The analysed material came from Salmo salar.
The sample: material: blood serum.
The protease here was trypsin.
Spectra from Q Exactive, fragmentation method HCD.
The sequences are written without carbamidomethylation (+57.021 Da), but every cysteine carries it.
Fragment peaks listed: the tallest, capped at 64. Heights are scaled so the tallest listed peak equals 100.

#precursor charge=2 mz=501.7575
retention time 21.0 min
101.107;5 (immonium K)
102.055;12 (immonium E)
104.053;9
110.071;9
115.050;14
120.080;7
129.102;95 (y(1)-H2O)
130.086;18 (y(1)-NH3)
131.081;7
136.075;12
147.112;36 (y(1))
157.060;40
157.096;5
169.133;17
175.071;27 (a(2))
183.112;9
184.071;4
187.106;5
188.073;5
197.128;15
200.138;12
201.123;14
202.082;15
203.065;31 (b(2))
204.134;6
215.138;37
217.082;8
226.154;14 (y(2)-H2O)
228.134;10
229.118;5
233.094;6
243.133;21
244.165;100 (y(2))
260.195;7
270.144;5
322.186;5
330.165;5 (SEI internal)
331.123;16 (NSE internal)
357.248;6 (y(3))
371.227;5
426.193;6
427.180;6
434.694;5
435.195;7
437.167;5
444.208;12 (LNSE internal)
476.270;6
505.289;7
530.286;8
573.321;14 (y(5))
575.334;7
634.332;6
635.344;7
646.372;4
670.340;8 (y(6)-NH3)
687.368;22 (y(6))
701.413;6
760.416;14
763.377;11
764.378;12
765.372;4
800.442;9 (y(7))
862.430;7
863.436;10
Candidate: SDLNSEIPK
Conf.: 99%
Elemental formula: C42H71N11O17
Explained intensity: 49%
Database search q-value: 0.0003
Stretches of unproven order: S1-D2, S5-E6